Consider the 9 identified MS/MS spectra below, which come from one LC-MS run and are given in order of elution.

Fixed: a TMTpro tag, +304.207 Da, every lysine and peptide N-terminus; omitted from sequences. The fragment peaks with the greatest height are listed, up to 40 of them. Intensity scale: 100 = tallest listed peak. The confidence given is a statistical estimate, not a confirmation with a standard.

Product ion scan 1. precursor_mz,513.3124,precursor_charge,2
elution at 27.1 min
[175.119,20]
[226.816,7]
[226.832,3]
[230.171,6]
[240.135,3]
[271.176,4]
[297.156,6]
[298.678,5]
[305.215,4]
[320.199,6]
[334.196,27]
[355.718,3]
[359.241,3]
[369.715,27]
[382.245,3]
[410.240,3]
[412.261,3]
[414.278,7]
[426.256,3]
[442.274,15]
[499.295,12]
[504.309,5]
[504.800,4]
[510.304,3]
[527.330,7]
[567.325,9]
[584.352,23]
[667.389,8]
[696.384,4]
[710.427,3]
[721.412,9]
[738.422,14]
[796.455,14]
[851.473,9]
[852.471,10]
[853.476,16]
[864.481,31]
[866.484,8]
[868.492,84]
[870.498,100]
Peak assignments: 175.119: y1; 359.241: y3; 527.330: y5; 584.352: y6; 442.274: b1; 499.295: b2; 667.389: b4; 334.196: b4^2+; 738.422: b5; 369.715: b5^2+; 426.256: b6^2+; 271.176: y2-17; 510.304: y5-17; 567.325: y6-17; 414.278: a1; 710.427: a5; 504.309: precursor-18^2+; 504.800: precursor-17^2+; 240.135: internal PAA; 297.156: internal GPAA; 305.215: intact tag
What it could be:
* HGPAAIR [0.95]
Modifications: only the fixed ones
Calculated mass: 1024.6103 Da
Precursor mass error: -0.0 ppm
Share of listed intensity explained: 39%
Observed mass: 1024.610 Da
Order taken from the database: P3-A4

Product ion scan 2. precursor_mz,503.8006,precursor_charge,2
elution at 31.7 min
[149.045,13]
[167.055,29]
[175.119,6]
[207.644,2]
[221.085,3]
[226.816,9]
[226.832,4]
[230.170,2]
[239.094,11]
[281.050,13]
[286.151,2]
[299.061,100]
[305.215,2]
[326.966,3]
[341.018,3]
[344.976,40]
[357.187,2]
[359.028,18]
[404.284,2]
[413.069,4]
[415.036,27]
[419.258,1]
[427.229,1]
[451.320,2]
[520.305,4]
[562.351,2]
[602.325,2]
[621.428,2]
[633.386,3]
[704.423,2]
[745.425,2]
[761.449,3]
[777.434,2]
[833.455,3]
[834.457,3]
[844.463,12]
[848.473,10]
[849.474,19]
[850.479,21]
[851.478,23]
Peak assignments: 175.119: y1; 419.258: b1; 520.305: b2; 633.386: b3; 704.423: b4; 761.449: b5; 286.151: y3-17; 357.187: y4-17; 305.215: intact tag
What it could be:
* NTLAGAR [0.90]
Modifications: only the fixed ones
Calculated mass: 1005.5892 Da
Precursor mass error: -2.5 ppm
Share of listed intensity explained: 6%
Observed mass: 1005.587 Da
Order taken from the database: none

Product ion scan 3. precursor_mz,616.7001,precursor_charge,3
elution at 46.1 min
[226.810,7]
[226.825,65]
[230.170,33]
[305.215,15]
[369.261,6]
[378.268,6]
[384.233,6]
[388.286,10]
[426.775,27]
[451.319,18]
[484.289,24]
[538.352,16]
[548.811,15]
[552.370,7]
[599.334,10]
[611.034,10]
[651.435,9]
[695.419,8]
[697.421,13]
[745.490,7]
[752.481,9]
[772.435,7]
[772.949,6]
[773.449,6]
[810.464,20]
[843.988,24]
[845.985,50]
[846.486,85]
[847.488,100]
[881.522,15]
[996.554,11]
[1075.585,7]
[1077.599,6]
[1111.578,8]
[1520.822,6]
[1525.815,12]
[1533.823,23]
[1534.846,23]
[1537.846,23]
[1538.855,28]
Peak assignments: 451.319: y1; 538.352: y2; 651.435: y3; 752.481: y4; 881.522: y5; 996.554: y6; 1111.578: y7; 369.261: b1^2+; 426.775: b2^2+; 484.289: b3^2+; 548.811: b4^2+; 599.334: b5^2+; 305.215: intact tag
What it could be:
* KDDETLSK [0.99]
Modifications: only the fixed ones
Calculated mass: 1847.0822 Da
Precursor mass error: -2.0 ppm
Share of listed intensity explained: 24%
Observed mass: 1847.078 Da
Order taken from the database: none

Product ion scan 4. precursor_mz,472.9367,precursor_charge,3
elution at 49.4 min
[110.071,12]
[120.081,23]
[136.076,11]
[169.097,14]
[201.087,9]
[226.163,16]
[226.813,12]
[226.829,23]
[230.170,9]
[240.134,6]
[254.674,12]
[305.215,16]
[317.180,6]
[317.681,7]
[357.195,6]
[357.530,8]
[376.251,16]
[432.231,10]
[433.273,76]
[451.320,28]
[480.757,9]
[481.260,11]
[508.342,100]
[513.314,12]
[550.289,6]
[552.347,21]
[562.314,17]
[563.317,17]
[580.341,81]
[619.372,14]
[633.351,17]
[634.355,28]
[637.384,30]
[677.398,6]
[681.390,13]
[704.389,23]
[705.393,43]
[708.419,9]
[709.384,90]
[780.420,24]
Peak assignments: 451.320: y1; 226.163: y1^2+; 508.342: y2; 254.674: y2^2+; 637.384: y3; 708.419: y4; 376.251: b1; 433.273: b2; 580.341: b3; 709.384: b4; 780.420: b5; 619.372: y3-18; 552.347: a3; 681.390: a4; 201.087: internal EA; 120.081: Imm-F; 305.215: intact tag
What it could be:
* AGFEAEGK [0.99]
Modifications: only the fixed ones
Calculated mass: 1415.7906 Da
Precursor mass error: -1.6 ppm
Share of listed intensity explained: 65%
Observed mass: 1415.788 Da
Order taken from the database: none

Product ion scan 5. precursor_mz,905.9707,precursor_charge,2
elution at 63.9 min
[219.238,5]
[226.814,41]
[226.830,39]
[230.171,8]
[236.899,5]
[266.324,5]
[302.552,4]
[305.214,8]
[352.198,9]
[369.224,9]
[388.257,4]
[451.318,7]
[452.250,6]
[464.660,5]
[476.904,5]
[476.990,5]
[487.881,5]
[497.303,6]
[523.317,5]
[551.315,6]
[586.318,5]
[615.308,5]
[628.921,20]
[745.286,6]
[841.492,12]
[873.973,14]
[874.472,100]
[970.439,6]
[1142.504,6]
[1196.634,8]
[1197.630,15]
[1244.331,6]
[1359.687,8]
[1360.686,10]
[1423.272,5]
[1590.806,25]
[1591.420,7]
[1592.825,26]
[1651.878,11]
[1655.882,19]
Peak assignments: 369.224: y3; 841.492: y7; 1196.634: y10; 1359.687: y11; 452.250: b1; 615.308: b2; 970.439: b5; 352.198: y3-17; 551.315: b2-64; 873.973: precursor-64^2+; 305.214: intact tag; 1360.686: y11 isotope
What it could be:
* M(+15.99)YPEEPVYLPPR [0.90]
Modifications: oxidation on M1
Calculated mass: 1809.9296 Da
Precursor mass error: -1.5 ppm
Share of listed intensity explained: 20%
Observed mass: 1809.927 Da
Order taken from the database: P3-E5, P6-L9, P10-R12

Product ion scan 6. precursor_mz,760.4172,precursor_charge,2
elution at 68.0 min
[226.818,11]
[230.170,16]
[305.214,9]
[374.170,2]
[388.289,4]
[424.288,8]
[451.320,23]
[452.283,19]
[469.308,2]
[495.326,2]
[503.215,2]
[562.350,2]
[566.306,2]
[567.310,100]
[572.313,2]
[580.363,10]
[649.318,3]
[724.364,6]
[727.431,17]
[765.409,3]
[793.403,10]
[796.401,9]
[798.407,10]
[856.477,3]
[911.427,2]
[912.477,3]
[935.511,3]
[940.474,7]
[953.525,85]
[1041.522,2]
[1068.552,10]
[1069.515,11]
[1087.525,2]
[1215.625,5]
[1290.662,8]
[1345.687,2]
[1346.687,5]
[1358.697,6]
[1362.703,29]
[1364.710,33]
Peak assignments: 451.320: y1; 580.363: y2; 727.431: y3; 856.477: y4; 953.525: y5; 1068.552: y6; 452.283: b1; 567.310: b2; 793.403: b4; 940.474: b5; 1069.515: b6; 562.350: y2-18; 935.511: y5-18; 424.288: a1; 765.409: a4; 912.477: a5; 1041.522: a6; 374.170: internal PEF; 503.215: internal PEFE; 305.214: intact tag
What it could be:
* FDPEFEK [0.99]
Modifications: only the fixed ones
Calculated mass: 1518.8215 Da
Precursor mass error: -1.1 ppm
Share of listed intensity explained: 67%
Observed mass: 1518.820 Da
Order taken from the database: none

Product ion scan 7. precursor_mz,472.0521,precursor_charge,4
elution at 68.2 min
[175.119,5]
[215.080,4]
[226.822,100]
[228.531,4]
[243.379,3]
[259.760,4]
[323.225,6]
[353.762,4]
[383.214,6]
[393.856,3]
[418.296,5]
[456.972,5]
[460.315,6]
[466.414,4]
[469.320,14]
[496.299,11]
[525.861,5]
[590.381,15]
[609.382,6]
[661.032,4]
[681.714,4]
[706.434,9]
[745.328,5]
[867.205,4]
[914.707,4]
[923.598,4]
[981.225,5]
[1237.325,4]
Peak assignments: 175.119: y1; 383.214: y3; 496.299: y4; 609.382: y5; 706.434: y6; 469.320: b3^2+; 525.861: b4^2+; 590.381: b5^2+; 460.315: b3-18^2+
What it could be:
* KLSLEPLIAHR [0.99]
Modifications: only the fixed ones
Calculated mass: 1884.1806 Da
Precursor mass error: -0.7 ppm
Share of listed intensity explained: 30%
Observed mass: 1884.179 Da
Order taken from the database: K1-S3, A9-H10

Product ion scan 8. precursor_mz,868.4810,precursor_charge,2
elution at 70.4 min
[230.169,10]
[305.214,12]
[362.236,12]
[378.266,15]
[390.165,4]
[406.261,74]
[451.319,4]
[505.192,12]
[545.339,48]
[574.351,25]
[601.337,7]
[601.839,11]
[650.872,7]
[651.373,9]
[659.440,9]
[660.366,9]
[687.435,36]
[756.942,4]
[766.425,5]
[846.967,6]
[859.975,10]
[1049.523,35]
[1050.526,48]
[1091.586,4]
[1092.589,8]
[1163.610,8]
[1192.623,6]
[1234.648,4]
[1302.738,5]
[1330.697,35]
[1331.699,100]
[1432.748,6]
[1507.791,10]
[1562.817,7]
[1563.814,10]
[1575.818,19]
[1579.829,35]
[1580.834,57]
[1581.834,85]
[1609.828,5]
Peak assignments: 545.339: y5; 660.366: y6; 1049.523: y9; 1330.697: y12; 406.261: b1; 574.351: b3; 687.435: b4; 378.266: a1; 659.440: a4; 390.165: internal PYE; 505.192: internal PYED; 305.214: intact tag
What it could be:
* TPAIPYEDLSVAR [0.90]
Modifications: only the fixed ones
Calculated mass: 1734.9477 Da
Precursor mass error: -0.1 ppm
Share of listed intensity explained: 39%
Observed mass: 1734.947 Da
Order taken from the database: P2-A3, P5-E7, L9-R13

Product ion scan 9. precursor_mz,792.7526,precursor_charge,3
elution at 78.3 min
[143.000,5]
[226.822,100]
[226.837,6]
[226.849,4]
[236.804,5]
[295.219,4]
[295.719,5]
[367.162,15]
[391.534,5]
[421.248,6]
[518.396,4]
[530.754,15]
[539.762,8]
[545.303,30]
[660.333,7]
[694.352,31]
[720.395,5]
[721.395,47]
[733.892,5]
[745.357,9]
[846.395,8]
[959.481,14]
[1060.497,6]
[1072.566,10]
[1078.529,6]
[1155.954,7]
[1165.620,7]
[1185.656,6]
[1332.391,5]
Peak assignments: 545.303: y5; 660.333: y6; 846.395: y8; 959.481: y9; 1072.566: y10; 1185.656: y11; 694.352: b3; 1078.529: b7; 1060.497: b7-18
What it could be:
* NM(+15.99)QPGETLLIIADDPATTR [0.90]
Modifications: oxidation on M2
Calculated mass: 2375.2327 Da
Precursor mass error: +1.4 ppm
Share of listed intensity explained: 31%
Observed mass: 2375.236 Da
Order taken from the database: N1-Q3, P4-T7, A12-D13, P15-R19

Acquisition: Digestion was done with trypsin. Data were collected on Orbitrap Fusion Lumos.